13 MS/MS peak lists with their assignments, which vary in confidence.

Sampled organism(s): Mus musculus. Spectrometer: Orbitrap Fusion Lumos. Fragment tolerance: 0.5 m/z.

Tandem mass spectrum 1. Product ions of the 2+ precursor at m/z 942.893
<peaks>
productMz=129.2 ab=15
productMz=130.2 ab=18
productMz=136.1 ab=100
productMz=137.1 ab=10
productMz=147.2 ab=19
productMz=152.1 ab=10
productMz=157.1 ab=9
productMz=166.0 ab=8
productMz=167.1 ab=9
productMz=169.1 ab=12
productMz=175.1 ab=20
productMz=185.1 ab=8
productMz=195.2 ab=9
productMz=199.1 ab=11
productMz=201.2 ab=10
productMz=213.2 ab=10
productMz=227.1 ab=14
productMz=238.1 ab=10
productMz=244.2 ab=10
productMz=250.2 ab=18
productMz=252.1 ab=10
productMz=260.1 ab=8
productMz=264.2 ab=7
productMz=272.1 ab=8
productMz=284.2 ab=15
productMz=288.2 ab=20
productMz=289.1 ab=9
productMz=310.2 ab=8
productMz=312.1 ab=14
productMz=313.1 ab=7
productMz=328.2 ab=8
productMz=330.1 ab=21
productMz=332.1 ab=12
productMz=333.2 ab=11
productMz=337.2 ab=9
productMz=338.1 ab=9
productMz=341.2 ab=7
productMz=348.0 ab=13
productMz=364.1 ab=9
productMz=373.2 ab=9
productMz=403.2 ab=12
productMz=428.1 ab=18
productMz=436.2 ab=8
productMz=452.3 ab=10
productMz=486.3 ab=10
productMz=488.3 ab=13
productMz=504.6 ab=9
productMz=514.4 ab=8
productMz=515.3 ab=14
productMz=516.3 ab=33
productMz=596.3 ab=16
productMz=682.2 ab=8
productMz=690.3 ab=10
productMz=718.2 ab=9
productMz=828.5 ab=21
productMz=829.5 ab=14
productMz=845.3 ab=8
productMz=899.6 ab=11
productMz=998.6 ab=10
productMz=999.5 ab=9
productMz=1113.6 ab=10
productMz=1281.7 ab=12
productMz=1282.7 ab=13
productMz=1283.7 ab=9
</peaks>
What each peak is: none
Suggested sequence: no confident match

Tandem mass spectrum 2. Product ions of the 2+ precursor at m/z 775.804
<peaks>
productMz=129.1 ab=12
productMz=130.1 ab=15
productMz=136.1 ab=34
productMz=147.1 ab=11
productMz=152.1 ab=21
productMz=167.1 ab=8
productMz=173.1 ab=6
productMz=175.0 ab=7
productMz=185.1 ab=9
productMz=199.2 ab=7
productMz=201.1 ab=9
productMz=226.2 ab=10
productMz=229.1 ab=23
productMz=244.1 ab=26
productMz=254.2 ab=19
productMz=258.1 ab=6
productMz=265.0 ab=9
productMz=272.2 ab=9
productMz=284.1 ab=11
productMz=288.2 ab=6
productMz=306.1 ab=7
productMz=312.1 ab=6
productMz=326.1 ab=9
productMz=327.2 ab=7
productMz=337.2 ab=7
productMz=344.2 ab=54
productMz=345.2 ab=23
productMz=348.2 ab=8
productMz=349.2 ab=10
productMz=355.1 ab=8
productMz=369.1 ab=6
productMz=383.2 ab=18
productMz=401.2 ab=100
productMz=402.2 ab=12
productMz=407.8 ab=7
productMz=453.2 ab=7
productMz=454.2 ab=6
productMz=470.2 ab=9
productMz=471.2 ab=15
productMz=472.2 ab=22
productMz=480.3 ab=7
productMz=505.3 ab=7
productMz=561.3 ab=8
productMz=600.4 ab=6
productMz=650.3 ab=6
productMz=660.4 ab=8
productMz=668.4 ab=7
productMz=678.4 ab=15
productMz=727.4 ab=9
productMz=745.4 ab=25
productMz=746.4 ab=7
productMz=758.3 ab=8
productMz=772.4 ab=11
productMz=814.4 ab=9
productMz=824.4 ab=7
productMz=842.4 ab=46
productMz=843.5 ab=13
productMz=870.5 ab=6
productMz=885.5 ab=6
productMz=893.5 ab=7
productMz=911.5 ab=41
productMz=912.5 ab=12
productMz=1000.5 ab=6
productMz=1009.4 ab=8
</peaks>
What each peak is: none
Suggested sequence: unidentified

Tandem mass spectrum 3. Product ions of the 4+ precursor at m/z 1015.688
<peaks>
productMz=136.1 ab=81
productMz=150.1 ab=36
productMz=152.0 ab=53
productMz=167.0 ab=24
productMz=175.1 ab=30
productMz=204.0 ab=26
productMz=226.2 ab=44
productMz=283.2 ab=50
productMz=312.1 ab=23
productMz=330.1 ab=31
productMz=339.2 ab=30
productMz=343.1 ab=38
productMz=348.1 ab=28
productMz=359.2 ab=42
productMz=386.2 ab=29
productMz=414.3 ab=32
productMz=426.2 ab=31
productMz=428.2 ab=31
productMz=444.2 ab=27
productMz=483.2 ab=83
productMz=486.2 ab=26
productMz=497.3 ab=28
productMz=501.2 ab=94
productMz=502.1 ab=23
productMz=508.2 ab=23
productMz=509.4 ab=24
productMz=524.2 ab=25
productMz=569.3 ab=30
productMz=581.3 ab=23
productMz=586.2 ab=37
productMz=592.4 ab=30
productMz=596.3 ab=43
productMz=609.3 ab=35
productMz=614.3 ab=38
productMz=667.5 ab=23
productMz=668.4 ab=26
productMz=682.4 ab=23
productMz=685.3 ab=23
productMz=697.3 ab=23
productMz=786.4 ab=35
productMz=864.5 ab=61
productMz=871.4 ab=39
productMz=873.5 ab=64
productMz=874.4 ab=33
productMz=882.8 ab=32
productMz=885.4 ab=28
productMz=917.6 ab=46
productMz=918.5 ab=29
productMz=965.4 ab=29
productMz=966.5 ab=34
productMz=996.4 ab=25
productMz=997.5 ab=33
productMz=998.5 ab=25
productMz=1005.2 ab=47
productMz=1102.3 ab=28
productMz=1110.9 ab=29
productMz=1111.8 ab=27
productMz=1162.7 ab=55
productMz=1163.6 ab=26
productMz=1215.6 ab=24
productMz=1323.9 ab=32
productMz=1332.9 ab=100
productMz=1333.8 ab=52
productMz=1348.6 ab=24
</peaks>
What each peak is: none
Suggested sequence: none found

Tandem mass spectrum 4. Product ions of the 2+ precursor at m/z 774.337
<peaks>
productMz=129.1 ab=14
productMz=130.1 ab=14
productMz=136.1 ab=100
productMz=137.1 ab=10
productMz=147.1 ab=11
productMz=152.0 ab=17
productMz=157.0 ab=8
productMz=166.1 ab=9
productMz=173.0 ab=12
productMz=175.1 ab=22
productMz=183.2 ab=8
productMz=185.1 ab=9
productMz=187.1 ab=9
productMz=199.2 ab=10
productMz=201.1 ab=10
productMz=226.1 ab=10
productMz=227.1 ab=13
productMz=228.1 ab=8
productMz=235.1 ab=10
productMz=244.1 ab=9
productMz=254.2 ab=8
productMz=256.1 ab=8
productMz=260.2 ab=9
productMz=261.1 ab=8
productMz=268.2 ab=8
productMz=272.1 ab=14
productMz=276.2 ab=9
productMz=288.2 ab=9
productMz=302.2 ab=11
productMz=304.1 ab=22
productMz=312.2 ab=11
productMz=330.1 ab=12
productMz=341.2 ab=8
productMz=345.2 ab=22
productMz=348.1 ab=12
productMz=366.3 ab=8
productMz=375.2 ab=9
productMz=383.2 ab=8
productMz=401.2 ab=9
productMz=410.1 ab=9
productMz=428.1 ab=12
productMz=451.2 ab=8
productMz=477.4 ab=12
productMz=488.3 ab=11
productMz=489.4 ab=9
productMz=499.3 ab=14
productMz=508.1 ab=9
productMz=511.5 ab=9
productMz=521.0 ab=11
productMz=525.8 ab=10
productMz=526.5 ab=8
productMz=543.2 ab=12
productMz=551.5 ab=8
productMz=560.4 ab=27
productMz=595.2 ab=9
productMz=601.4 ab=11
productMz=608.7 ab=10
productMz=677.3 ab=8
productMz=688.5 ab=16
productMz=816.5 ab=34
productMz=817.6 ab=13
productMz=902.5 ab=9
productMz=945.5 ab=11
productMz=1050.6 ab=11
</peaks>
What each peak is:
y1 175.1
y2 288.2
y3 375.2
y4 488.3
y5 601.4
y6 688.5
y7 816.5
y8 2+ 477.4
y9 1050.6
y9 2+ 525.8
b4 595.2
y1-H2O 157.0
y7 M+1 817.6
Suggested sequence: YS[+79.9663]S[+79.9663]PHQSLLSIR
Confidence: 90%
Next best: Y[+79.9663]SS[+79.9663]PHQSLLSIR [5%]
The doubt is over which residue is modified.
Mods: phosphorylation on S2 and phosphorylation on S3; Monoisotopic mass: 1546.6582 Da; Protein match: Sodium channel protein type 1 subunit alpha (Scn1a, A2APX8)

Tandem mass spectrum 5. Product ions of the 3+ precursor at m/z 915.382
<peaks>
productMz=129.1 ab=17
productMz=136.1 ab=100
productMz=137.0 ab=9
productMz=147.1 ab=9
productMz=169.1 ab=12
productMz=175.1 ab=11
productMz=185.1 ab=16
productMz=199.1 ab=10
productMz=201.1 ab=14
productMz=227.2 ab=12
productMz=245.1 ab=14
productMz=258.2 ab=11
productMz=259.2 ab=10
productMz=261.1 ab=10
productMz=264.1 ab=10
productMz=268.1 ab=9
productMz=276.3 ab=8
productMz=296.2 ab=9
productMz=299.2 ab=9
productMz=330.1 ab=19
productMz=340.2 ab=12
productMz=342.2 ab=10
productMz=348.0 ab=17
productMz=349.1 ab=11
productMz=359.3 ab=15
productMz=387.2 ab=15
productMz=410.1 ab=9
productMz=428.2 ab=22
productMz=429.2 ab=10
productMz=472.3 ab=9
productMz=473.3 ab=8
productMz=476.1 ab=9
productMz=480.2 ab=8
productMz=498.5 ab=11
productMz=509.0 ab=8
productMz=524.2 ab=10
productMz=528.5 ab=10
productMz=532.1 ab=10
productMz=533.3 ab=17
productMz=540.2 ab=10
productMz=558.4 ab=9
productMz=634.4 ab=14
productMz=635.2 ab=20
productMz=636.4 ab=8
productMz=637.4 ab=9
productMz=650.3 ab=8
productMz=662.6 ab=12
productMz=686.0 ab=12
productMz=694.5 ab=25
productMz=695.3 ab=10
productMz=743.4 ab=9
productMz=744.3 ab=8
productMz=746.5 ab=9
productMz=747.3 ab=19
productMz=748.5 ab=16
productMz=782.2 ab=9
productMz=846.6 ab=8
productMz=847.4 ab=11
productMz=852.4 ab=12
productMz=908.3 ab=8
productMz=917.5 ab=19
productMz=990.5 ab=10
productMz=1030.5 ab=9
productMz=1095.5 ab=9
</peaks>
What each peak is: none
Suggested sequence: unidentified

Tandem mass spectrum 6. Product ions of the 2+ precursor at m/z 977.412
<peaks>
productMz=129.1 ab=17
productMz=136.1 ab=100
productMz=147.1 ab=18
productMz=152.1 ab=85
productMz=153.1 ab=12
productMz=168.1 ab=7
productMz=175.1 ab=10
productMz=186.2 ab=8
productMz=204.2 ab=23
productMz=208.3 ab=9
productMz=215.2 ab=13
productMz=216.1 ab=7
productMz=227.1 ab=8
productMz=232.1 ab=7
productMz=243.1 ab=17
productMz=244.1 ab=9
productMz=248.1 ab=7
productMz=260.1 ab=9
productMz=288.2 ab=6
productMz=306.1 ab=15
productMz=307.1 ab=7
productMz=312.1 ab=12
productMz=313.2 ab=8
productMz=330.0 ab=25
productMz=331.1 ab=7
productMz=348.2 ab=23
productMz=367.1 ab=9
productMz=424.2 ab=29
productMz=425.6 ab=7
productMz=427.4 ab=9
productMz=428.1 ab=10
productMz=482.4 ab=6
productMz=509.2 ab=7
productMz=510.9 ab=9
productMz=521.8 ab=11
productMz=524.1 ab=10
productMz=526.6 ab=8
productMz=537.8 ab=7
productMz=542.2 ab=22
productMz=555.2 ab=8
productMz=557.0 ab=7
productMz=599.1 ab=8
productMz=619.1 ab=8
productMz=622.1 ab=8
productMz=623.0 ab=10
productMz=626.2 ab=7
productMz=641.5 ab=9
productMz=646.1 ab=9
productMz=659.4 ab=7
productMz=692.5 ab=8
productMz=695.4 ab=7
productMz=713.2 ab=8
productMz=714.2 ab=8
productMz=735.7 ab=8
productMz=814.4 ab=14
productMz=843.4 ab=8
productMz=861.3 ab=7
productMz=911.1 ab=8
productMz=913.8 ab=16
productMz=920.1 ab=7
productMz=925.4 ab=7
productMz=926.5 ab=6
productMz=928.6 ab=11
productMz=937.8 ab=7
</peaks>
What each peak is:
y1 147.1
y2 204.2
y3 367.1
y4 424.2
y6 626.2
y7 713.2
y8 814.4
b2 244.1
y2-H2O 186.2
b2-NH3 227.1
b3-H3PO4 313.2
b5-H3PO4 542.2
b13-H3PO4 2+ 659.4
a1 or y1-H2O 129.1
precursor-H3PO4 2+ 928.6
immonium Y 136.1
Suggested sequence: RSS[+79.9663]NDSLNSVTSSDGYGK
Confidence: 55%
Next best: RS[+79.9663]SNDSLNSVTSSDGYGK [20%]; RSSNDS[+79.9663]LNSVTSSDGYGK [10%]; RSSNDSLNS[+79.9663]VTSSDGYGK [10%]
The doubt is over which residue is modified.
Protein match: Adenomatous polyposis coli protein (Apc, Q61315)

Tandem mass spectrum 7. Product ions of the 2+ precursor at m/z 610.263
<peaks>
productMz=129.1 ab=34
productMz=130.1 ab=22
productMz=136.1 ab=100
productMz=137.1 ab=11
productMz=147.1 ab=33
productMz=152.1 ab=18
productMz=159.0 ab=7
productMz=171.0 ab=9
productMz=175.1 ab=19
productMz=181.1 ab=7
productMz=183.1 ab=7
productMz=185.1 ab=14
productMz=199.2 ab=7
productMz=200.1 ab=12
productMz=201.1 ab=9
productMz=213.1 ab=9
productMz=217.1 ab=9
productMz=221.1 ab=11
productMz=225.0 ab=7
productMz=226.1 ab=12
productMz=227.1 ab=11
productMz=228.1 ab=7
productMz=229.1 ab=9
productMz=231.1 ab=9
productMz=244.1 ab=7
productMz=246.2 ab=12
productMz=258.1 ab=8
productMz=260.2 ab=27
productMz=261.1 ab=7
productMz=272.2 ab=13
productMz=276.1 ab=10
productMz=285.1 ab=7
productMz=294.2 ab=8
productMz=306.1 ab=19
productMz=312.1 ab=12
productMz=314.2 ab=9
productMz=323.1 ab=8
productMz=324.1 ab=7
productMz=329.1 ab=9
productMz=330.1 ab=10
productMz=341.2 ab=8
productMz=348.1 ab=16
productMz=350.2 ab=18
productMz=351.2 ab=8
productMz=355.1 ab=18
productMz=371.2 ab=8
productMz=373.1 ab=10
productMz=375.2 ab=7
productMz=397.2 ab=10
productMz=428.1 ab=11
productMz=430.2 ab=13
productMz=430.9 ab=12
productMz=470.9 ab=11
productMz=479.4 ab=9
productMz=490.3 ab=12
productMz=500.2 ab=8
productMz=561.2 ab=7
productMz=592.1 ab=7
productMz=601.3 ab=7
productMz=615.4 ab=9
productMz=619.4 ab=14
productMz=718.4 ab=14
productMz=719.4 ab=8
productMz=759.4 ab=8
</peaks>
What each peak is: none
Suggested sequence: no peptide assigned

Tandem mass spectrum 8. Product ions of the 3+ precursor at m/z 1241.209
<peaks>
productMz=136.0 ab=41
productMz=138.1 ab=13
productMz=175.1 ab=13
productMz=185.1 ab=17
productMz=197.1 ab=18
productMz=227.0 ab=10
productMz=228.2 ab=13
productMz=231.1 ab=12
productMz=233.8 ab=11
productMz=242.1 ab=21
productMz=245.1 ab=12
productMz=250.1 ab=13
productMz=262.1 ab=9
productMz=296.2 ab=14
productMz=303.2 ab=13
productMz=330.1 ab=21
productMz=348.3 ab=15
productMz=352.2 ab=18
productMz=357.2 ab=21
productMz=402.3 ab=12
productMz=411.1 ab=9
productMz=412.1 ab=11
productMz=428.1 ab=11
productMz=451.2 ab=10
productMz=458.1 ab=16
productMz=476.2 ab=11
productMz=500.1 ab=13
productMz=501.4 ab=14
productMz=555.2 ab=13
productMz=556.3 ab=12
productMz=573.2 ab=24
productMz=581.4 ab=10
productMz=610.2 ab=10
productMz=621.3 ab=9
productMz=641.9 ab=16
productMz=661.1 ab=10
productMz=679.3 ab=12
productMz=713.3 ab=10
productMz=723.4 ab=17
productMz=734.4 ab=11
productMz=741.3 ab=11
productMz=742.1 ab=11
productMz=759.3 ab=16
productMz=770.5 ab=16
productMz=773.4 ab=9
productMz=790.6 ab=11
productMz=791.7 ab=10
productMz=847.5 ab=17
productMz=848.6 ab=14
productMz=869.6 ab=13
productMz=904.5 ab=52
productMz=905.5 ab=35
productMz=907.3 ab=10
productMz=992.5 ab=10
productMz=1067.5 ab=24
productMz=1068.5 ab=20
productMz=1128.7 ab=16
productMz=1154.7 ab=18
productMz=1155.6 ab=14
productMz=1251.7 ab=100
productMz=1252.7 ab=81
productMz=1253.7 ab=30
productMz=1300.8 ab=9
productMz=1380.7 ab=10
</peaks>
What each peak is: none
Suggested sequence: unidentified

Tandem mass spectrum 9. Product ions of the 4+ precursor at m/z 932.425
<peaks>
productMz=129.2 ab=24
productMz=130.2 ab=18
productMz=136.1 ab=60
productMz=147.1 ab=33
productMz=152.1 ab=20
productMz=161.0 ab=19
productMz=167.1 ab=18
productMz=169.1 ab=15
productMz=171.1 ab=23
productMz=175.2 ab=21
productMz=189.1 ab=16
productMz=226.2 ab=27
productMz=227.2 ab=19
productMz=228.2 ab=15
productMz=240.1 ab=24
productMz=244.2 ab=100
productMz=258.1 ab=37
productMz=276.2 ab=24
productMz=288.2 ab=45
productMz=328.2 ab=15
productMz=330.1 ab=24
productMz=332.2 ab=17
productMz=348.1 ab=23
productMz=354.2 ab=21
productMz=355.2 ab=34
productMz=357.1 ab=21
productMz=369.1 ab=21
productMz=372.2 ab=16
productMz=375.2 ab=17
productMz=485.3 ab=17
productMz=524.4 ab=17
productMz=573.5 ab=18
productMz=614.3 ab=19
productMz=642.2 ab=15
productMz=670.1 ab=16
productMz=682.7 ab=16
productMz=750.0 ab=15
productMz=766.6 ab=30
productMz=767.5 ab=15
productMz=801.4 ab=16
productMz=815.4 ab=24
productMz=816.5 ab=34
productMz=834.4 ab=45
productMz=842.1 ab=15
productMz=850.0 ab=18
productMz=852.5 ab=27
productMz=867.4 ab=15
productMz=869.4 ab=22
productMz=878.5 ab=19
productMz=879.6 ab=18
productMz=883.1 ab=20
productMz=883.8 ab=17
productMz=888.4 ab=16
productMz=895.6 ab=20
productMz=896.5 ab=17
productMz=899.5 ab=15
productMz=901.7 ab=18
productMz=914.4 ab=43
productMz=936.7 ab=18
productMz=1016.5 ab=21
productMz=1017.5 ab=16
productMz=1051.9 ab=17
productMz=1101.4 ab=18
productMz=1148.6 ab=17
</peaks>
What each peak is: none
Suggested sequence: not identified

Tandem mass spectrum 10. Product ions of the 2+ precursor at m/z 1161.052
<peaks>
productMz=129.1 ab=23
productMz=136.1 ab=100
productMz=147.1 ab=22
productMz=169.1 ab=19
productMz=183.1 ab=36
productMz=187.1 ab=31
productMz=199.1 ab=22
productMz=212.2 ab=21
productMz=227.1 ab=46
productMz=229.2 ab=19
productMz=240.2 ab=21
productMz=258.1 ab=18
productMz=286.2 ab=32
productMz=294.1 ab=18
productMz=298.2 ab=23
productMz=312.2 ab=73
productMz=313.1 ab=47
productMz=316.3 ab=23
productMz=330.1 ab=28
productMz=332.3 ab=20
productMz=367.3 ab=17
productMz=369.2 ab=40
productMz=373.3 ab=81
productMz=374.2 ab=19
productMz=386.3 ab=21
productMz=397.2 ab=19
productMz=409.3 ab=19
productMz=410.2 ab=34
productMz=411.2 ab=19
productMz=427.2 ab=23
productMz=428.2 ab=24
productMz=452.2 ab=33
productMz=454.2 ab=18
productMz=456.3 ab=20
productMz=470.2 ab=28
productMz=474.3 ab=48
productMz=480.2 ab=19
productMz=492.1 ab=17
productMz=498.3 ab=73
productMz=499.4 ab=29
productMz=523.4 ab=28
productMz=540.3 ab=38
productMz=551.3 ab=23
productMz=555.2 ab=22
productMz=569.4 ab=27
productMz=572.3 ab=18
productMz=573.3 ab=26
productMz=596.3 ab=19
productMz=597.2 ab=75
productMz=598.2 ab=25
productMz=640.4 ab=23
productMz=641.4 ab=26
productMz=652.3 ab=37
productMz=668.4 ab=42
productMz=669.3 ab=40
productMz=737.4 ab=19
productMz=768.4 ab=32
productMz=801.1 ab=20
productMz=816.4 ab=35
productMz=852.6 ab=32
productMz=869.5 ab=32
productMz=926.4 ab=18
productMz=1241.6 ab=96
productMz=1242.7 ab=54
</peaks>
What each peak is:
y1 147.1
y3 373.3
y4 474.3
y5 573.3
y7 816.4
y11 1241.6
b3 410.2
b5 596.3
y1-H2O 129.1
y2-H2O 258.1
y4-H2O 456.3
b2-H3PO4 183.1
b3-H3PO4 312.2
b4-H3PO4 369.2
b5-H3PO4 498.3
b6-H3PO4 597.2
b7-H3PO4 668.4
y3 M+1 374.2
b5-H3PO4 M+1 499.4
b6-H3PO4 M+1 598.2
y11 M+1 1242.7
Suggested sequence: S[+79.9663]LEGEVASQVPNTLNEVTPEK
Confidence: 95%
Mods: phosphorylation on S1; Monoisotopic mass: 2320.0836 Da; Protein match: Reticulon-3 (Rtn3, Q9ES97)

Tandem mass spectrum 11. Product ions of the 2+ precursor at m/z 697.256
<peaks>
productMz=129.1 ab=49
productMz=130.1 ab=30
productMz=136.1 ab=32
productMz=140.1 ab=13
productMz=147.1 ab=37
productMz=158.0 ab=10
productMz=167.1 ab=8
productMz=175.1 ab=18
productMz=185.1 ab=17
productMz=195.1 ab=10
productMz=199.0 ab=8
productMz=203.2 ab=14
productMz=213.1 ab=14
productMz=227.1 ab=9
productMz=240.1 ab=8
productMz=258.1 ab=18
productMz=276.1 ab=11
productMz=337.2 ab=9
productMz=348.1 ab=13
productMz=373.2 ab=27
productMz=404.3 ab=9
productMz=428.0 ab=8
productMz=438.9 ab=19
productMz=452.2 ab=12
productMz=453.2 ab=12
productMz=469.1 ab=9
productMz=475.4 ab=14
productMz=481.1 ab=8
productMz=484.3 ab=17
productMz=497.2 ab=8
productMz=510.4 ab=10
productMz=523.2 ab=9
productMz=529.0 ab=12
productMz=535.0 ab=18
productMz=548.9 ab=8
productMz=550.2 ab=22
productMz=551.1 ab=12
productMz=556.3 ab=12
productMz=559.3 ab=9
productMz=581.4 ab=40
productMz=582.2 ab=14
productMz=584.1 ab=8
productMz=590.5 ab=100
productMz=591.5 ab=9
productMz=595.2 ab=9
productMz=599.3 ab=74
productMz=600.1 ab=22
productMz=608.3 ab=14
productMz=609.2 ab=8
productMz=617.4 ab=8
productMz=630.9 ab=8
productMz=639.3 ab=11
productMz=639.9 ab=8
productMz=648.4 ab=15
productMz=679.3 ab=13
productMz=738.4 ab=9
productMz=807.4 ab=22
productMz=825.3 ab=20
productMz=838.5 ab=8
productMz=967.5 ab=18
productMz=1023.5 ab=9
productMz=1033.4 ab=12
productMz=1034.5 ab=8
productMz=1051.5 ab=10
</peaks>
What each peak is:
y1 147.1
y2 276.1
y3 373.2
b5 584.1
b7 2+ 428.0
y1-H2O 129.1
y2-H2O 258.1
y4-NH3 523.2
y5-H3PO4 556.3
b2-H2O 213.1
a2 203.2
precursor-H3PO4 2+ 648.4
Suggested sequence: ETES[+79.9663]GRNS[+79.9663]PEK
Confidence: 98%
Mods: phosphorylation on S4 and phosphorylation on S8; Monoisotopic mass: 1392.4960 Da; Protein match: TBC1 domain family member 8B (Tbc1d8b, A3KGB4)

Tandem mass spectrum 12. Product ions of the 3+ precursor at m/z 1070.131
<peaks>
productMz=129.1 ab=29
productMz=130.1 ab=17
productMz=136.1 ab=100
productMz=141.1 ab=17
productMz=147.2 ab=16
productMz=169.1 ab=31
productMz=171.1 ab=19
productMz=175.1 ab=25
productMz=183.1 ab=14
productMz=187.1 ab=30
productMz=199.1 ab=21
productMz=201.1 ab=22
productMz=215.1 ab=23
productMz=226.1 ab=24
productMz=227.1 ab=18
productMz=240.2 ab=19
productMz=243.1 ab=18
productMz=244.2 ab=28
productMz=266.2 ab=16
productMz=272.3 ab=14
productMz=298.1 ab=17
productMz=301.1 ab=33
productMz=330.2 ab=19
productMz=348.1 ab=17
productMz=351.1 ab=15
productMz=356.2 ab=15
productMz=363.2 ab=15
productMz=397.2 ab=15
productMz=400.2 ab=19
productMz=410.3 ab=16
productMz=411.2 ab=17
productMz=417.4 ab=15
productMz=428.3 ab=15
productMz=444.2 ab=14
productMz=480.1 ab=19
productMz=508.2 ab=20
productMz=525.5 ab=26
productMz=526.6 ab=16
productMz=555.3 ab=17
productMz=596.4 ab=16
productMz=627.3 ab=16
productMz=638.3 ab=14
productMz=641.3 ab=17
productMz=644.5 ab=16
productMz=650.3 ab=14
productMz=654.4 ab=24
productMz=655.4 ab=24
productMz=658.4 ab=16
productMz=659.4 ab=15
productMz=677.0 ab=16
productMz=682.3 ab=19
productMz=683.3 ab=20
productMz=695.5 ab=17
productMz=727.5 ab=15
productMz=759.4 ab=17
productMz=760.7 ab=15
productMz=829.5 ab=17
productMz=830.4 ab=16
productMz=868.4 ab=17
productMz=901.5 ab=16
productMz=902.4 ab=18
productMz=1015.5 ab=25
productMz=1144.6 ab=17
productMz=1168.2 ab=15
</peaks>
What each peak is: none
Suggested sequence: not identified

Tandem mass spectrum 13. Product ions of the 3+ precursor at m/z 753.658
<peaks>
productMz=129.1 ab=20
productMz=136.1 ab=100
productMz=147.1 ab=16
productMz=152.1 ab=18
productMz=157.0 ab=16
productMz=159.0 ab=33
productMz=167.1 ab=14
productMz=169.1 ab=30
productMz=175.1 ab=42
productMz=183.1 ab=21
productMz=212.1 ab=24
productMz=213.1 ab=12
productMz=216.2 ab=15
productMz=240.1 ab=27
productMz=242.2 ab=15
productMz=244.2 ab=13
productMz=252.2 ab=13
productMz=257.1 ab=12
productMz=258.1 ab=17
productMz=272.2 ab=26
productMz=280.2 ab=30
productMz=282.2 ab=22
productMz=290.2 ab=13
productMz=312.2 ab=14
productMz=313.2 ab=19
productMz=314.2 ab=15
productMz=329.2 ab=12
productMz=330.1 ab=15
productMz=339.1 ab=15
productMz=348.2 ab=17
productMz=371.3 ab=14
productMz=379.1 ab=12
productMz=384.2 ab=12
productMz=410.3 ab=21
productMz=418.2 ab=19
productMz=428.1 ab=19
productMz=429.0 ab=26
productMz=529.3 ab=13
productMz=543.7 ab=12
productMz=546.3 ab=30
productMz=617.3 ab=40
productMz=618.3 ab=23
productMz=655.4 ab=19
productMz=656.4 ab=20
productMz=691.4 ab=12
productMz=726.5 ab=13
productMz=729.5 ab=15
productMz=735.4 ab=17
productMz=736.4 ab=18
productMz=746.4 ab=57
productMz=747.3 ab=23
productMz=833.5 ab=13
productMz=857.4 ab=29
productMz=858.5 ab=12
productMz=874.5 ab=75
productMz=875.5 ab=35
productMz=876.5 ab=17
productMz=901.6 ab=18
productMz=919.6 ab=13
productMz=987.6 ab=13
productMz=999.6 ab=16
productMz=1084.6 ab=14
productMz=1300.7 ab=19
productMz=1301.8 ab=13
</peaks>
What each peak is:
y1 175.1
y2 290.2
y3 418.2
y4 546.3
y5 617.3
y6 746.4
y7 874.5
y8 987.6
y9 1084.6
b2 159.0
b3 258.1
y2-H2O 272.2
y11-H3PO4 1300.7
b3-H2O 240.1
b16 2+ or y7-NH3 857.4
y6 M+1 747.3
y7 M+1 875.5
y11-H3PO4 M+1 1301.8
Suggested sequence: ASVGDSSQEFS[+79.9663]PIQEAQQDR
Confidence: 75%
Next best: ASVGDS[+79.9663]SQEFSPIQEAQQDR [15%]; ASVGDSS[+79.9663]QEFSPIQEAQQDR [10%]
The doubt is over which residue is modified.
Protein match: AP-4 complex accessory subunit RUSC2 (Rusc2, Q80U22)